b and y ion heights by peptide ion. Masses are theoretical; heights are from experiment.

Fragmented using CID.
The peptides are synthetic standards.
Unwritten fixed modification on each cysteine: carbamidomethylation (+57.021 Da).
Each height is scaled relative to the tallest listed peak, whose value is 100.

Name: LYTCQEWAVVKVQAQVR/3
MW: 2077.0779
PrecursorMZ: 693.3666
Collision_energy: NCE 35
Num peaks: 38
237.145 1 y4++
274.187 1 y2
277.155 5 b2
301.174 1 y5++
378.202 2 b3
402.246 1 y3
414.756 4 y7++
464.290 3 y8++
473.283 3 y4
513.825 3 y9++
538.233 1 b4
549.343 4 y10++
601.342 29 y5
642.383 12 y11++
666.292 3 b5
700.410 7 y6
706.904 7 y12++
739.379 1 b12++
770.933 13 y13++
795.334 1 b6
803.408 1 b13++
828.505 3 y7
838.927 1 b14++
850.949 22 y14++
901.473 100 y15++
927.573 2 y8
952.490 1 b16++
981.413 1 b7
983.004 7 y16++
1026.642 1 y9
1052.451 1 b8
1097.679 1 y10
1151.519 1 b9
1250.587 1 b10
1283.758 1 y11
1378.682 1 b11
1477.751 1 b12
1605.809 1 b13

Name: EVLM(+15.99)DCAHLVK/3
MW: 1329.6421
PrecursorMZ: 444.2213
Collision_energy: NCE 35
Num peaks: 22
147.113 1 y1
180.136 1 y3++
229.118 1 b2
246.181 1 y2
248.666 1 y4++
284.184 2 y5++
342.202 1 b3
359.265 1 y3
364.200 6 y6++
421.713 100 y7++
486.699 1 b8++
489.238 1 b4
495.231 70 y8++
543.241 1 b9++
551.773 52 y9++
567.361 1 y5
592.776 1 b10++
601.307 1 y10++
604.265 1 b5
727.392 1 y6
842.419 1 y7
1085.475 1 b9

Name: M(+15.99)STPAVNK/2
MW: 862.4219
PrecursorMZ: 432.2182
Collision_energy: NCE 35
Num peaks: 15
147.113 5 y1
216.134 4 y4++
235.075 56 b2
261.156 37 y2
264.661 4 y5++
315.184 2 y6++
336.122 19 b3
358.701 1 y7++
360.224 13 y3
504.212 75 b5
528.314 100 y5
603.281 14 b6
629.362 46 y6
716.394 18 y7
717.324 13 b7

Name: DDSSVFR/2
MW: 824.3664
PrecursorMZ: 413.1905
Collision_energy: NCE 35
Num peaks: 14
175.119 10 y1
231.061 54 b2
254.648 1 y4++
298.164 2 y5++
318.093 20 b3
322.187 40 y2
355.677 3 y6++
405.125 51 b4
421.256 40 y3
504.194 12 b5
508.288 32 y4
595.320 100 y5
651.262 6 b6
710.347 1 y6

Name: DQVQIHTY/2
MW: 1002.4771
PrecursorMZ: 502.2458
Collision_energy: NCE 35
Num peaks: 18
182.081 7 y1
244.093 80 b2
267.140 1 y4++
283.129 10 y2
343.161 33 b3
361.185 1 b6++
380.703 2 y6++
411.709 5 b7++
420.188 40 y3
444.732 3 y7++
471.220 17 b4
533.272 31 y4
584.304 19 b5
661.330 73 y5
721.363 9 b6
760.399 100 y6
822.410 5 b7
888.457 1 y7

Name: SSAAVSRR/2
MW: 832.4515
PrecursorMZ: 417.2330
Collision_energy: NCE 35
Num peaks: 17
175.071 100 b2
175.119 100 y1
246.108 24 b3
259.164 11 y4++
294.682 18 y5++
317.146 41 b4
330.177 51 b7++
330.201 51 y6++
331.220 11 y2
373.717 42 y7++
418.252 1 y3
503.246 16 b6
517.320 39 y4
588.358 14 y5
659.347 76 b7
659.395 76 y6
746.427 3 y7

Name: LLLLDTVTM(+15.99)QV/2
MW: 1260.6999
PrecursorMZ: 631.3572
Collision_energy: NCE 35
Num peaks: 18
227.175 11 b2
246.145 12 y2
340.259 29 b3
393.180 21 y3
453.344 28 b4
494.228 100 y4
568.370 39 b5
593.296 28 y5
669.418 26 b6
694.344 29 y6
768.487 79 b7
809.371 36 y7
869.534 17 b8
922.455 15 y8
1016.570 23 b9
1035.539 6 y9
1144.628 15 b10
1148.623 1 y10

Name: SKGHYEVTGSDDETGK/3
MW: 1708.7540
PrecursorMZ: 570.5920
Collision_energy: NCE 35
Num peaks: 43
204.134 2 y2
205.611 1 b4++
216.134 2 b2
273.156 1 b3
275.129 1 y5++
287.143 2 b5++
305.182 8 y3
332.643 1 y6++
351.664 24 b6++
376.159 3 y7++
401.198 74 b7++
404.670 3 y8++
410.215 14 b4
434.225 12 y4
451.722 83 b8++
455.193 37 y9++
480.233 35 b9++
504.728 8 y10++
523.749 24 b10++
549.251 18 y5
573.278 1 b5
581.262 8 b11++
638.776 11 b12++
650.781 11 y12++
664.278 24 y6
702.321 19 b6
703.297 19 b13++
719.310 2 y13++
747.821 23 y14++
751.310 34 y7
753.821 7 b14++
782.332 4 b15++
801.389 40 b7
808.332 100 y8
811.868 1 y15++
902.437 8 b8
909.380 56 y9
959.458 2 b9
1008.448 13 y10
1046.490 1 b10
1137.491 1 y11
1161.517 1 b11
1300.554 1 y12

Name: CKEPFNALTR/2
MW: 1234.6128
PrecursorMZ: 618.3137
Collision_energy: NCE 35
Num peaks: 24
175.119 1 y1
276.167 2 y2
289.133 14 b2
361.203 1 y6++
389.251 2 y3
409.730 4 y7++
418.175 37 b3
424.192 1 b7++
460.288 3 y4
474.251 1 y8++
480.734 1 b8++
515.228 1 b4
531.258 1 b9++
538.298 4 y9++
574.331 7 y5
662.297 1 b5
721.399 2 y6
776.340 1 b6
818.452 100 y7
847.377 1 b7
947.495 43 y8
960.461 2 b8
1061.508 2 b9
1075.589 1 y9

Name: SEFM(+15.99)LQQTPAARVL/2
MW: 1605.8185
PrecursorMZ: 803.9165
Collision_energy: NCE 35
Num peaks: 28
231.170 1 y2
364.150 2 b3
364.227 2 y7++
387.271 19 y3
458.309 11 y4
492.285 1 y9++
511.186 7 b4
529.346 3 y5
622.345 4 y11++
624.270 13 b5
626.398 100 y6
688.835 56 b12++
695.879 35 y12++
727.446 38 y7
738.369 45 b13++
752.328 13 b6
760.401 1 y13++
855.505 24 y8
880.387 19 b7
981.435 50 b8
983.563 21 y9
1078.487 1 b9
1096.647 11 y10
1149.525 6 b10
1220.562 16 b11
1243.683 3 y11
1376.663 2 b12
1390.751 1 y12

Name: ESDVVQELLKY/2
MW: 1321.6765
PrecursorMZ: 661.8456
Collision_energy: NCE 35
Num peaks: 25
217.082 1 b2
310.176 44 y2
332.109 4 b3
333.197 1 y5++
397.226 1 y6++
423.260 15 y3
431.177 11 b4
446.761 1 y7++
496.295 1 y8++
530.246 16 b5
536.344 12 y4
553.808 1 y9++
571.309 24 b10++
597.324 1 y10++
658.304 1 b6
665.387 4 y5
787.347 7 b7
793.445 36 y6
892.514 33 y7
900.431 16 b8
991.582 3 y8
1013.515 100 b9
1106.609 5 y9
1141.610 21 b10
1193.641 1 y10

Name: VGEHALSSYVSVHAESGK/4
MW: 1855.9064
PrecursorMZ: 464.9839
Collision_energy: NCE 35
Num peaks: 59
147.113 1 y1
157.097 1 b2
204.134 1 y2
210.106 1 y6+++
212.103 1 b4++
243.129 1 y7+++
246.127 1 y5++
247.622 1 b5++
272.140 1 y8+++
286.140 1 b3
291.166 3 y3
304.164 4 b6++
305.163 3 y9+++
314.656 4 y6++
347.680 2 b7++
359.517 7 y10+++
364.190 5 y7++
388.528 6 y11+++
391.196 2 b8++
407.706 15 y8++
417.539 6 y12+++
420.209 1 y4
423.199 5 b4
455.233 1 y13+++
456.230 90 b13+++
457.241 44 y9++
472.727 3 b9++
478.912 1 y14+++
479.909 1 b14+++
491.246 5 y5
494.236 2 b5
522.261 2 b10++
524.599 6 y15+++
538.772 14 y10++
551.934 1 b16+++
565.777 2 b11++
567.613 12 y16+++
582.288 22 y11++
586.620 100 y17+++
607.320 7 b6
615.312 1 b12++
625.804 18 y12++
628.305 4 y6
682.346 4 y13++
694.352 3 b7
717.865 2 y14++
719.360 1 b14++
727.373 1 y7
781.384 3 b8
786.394 1 y15++
814.405 3 y8
827.397 1 b16++
879.426 1 y17++
913.474 1 y9
944.447 2 b9
1076.537 1 y10
1130.548 1 b11
1163.569 1 y11
1229.616 1 b12